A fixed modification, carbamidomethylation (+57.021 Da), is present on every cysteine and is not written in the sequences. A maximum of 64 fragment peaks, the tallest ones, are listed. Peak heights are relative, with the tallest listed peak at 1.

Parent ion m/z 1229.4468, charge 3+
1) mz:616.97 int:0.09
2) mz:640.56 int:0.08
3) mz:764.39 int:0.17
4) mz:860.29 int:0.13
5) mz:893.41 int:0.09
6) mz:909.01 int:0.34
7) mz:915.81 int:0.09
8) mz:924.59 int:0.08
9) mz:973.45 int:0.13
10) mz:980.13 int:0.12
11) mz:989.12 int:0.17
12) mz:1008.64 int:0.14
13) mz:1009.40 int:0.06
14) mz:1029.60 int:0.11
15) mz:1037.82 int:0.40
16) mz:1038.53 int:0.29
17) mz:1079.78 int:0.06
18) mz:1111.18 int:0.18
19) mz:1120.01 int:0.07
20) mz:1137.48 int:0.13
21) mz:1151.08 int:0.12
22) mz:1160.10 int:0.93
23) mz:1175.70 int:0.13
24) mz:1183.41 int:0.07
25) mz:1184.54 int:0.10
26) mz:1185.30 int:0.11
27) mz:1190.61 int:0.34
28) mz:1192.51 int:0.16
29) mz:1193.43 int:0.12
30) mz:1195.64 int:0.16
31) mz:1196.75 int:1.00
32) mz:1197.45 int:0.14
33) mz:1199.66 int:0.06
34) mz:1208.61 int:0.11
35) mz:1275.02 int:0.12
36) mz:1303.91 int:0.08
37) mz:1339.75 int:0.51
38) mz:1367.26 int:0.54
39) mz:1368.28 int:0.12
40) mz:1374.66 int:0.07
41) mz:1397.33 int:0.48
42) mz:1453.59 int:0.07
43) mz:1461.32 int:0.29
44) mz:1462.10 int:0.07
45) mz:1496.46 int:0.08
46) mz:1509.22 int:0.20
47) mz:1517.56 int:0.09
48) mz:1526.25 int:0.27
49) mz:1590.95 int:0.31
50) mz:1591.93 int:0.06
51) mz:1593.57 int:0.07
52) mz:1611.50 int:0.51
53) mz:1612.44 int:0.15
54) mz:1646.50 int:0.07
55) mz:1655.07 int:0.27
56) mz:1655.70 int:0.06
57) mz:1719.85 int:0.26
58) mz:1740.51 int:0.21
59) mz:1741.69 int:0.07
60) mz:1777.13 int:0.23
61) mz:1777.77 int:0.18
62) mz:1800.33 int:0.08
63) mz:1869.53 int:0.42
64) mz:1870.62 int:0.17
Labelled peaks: b7 or y7 (893.41), b14++ (909.01), b15-H3PO4++ (924.59), b15++ (973.45), b16-H3PO4++ (989.12), b16++ (1037.82), b18-H3PO4++ (1111.18), y9 (1137.48), b18-H2O++ (1151.08), b18++ (1160.10), b9 (1192.51), b9 iso1 (1193.43), parent-H3PO4+++ (1196.75), b19-H2O++ (1208.61), b20++ (1275.02), y21++ (1303.91), b21++ (1339.75), y11 (1367.26), y11 iso1 (1368.28), b22++ or y22++ (1397.33), y23++ or b23++ (1461.32), y12 (1496.46), b24++ (1526.25), y25++ or b25++ (1590.95), y13-H2O (1593.57), y13 (1611.50), y13 iso1 (1612.44), b26++ (1655.07), b27++ (1719.85), y14 (1740.51), y14 iso1 (1741.69), b28++ (1777.13), y15 (1869.53), y15 iso1 (1870.62)
Rank 1: QCDTFIQWLKEAS(ph)EEEDEDDEDEEEEEDN isolated at M+1
Chance of being right: 80%
Also possible: QCDTFIQWLKEAS(ph)EEEDEDDEDEEEEEDN(deam) (15%); QCDT(ph)FIQWLKEASEEEDEDDEDEEEEEDN isolated at M+1 (5%)
Protein match: Translation initiation factor eIF2B subunit epsilon (At2g34970, O64760); Position in protein: 702-730; Species: Arabidopsis thaliana

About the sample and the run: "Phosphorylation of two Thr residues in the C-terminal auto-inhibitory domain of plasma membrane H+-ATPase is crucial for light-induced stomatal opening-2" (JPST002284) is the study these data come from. Source organism: Arabidopsis thaliana. Sample conditions: material: guard cell protoplasts; extract: phosphopeptide enrichment (HAMMOC titania). Peptides were generated by digestion with trypsin. Instrument for these spectra: LTQ Orbitrap. Low-resolution MS/MS; allow 0.5 m/z on fragment masses.